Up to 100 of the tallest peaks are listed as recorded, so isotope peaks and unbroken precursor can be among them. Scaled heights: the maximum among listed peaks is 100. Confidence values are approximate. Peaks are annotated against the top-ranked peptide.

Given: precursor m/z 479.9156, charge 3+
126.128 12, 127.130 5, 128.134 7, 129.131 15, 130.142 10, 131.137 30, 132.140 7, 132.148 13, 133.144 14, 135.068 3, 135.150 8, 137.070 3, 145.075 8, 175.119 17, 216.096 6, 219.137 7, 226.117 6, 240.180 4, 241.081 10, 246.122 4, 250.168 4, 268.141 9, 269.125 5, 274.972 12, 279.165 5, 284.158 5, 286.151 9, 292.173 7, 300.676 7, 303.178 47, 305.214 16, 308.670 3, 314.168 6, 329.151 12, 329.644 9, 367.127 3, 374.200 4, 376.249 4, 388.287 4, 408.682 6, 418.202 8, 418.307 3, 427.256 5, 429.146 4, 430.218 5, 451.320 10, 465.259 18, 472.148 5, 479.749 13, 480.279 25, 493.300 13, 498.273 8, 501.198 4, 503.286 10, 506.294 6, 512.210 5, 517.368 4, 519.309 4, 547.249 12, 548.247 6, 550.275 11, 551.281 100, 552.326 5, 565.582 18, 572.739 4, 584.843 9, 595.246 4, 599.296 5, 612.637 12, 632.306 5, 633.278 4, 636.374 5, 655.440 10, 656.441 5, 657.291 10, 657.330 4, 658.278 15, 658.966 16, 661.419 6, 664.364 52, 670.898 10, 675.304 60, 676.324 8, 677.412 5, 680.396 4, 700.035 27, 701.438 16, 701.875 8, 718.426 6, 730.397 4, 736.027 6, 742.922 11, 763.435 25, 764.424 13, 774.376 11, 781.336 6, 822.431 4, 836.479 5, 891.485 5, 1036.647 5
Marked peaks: 175.119 [y1 +R], 303.178 [y2 +Q], 418.202 [y3 +D], 547.249 [y4 +E], 675.304 [y5 +Q], 774.376 [y6 +V], 551.281 [b2 +[TMTpro]-MD], 664.364 [b3 +L], 763.435 [b4 +V], 891.485 [b5 +Q], 286.151 [y2-NH3], 657.291 [y5-H2O], 658.278 [y5-NH3], 329.151 [y5-H2O++], 329.644 [y5-NH3++], 636.374 [a3], 501.198 [internal-QEDQ], 305.214 [whole tag], 126.128 [reporter], 127.130 [reporter], 128.134 [reporter], 129.131 [reporter], 130.142 [reporter], 131.137 [reporter], 132.140 [reporter], 132.148 [reporter], 133.144 [reporter], 135.150 [reporter], 548.247 [y4 M+1]
Suggested sequence: [TMTpro]-MDLVQEDQR, secure, 99%
Molecular formula: C53[13C]7H101N15[15N]2O21S
Precursor error: -0.3 ppm
Bond coverage: 7 of 8
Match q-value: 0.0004
Order not shown by the fragments: M1-D2

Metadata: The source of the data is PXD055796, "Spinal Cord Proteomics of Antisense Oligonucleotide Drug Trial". The sample was obtained from Homo sapiens. Proteolysis was carried out with trypsin. The peptide ions were fragmented by HCD; the mass spectrometer was Orbitrap Astral.